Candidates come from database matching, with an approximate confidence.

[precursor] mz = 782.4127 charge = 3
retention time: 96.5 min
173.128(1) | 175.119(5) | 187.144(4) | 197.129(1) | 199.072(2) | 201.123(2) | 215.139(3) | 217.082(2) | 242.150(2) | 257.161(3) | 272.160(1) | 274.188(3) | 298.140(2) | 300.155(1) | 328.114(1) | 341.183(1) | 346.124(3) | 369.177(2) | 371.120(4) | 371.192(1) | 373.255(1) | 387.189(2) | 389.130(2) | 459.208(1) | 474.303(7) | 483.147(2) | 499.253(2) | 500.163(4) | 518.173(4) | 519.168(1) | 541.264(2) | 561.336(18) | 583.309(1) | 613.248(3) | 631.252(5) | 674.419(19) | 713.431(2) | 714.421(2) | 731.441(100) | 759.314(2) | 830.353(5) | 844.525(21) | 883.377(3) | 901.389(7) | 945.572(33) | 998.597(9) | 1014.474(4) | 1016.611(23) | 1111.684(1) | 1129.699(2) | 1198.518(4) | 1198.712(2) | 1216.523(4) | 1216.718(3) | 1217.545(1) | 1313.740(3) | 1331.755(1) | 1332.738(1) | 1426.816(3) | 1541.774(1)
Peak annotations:
173.128	int(SL-CO)
175.119	y1
187.144	int(TI-CO)
197.129	int(TI-H2O)
199.072	int(SE-H2O)
201.123	int(SL)
215.139	int(TI)
217.082	int(SE)
242.150	int(IQ)
257.161	y2-NH3
272.160	int(SLA)
274.188	y2
300.155	int(ALD)
328.114	int(SEE-H2O)
346.124	int(SEE)
371.120	b4-H2O
371.192	int(EIQ)
373.255	y3
387.189	int(ALDS)
389.130	b4
459.208	int(SEEI)
474.303	y4
500.163	b5-H2O
518.173	b5
561.336	y5
613.248	b6-H2O
631.252	b6
674.419	y6
713.431	y7-H2O
714.421	y7-NH3
731.441	y7
759.314	b7
830.353	b8
844.525	y8
883.377	b9-H2O
901.389	b9
945.572	y9
998.597	y10-H2O
1014.474	b10
1016.611	y10
1111.684	y11-H2O
1129.699	y11
1198.518	b12-H2O
1198.712	y12-H2O
1216.523	b12
1216.718	y12
1313.740	y13-H2O
1331.755	y13
1426.816	y14-H2O
Interpretation: GDSEEIQAALDSLATIGLSTVVR
Confidence: very high, 99%
Modified residues: none
Molecular formula: C99H169N27O38
Calculated monoisotopic mass: 2344.2122 Da
Error: +1.7 ppm
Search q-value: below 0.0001
From protein: HEAT repeat domain-containing protein (FUT82_09015, A0A0B7GSG4)
Order not fixed by the main ion series: G1-E4

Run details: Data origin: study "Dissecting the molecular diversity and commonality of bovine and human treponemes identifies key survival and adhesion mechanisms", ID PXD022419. Conditions of this sample: organism: Treponema phagedenis; material: cell pellet. Enzyme: trypsin. The measurements were made on Q Exactive.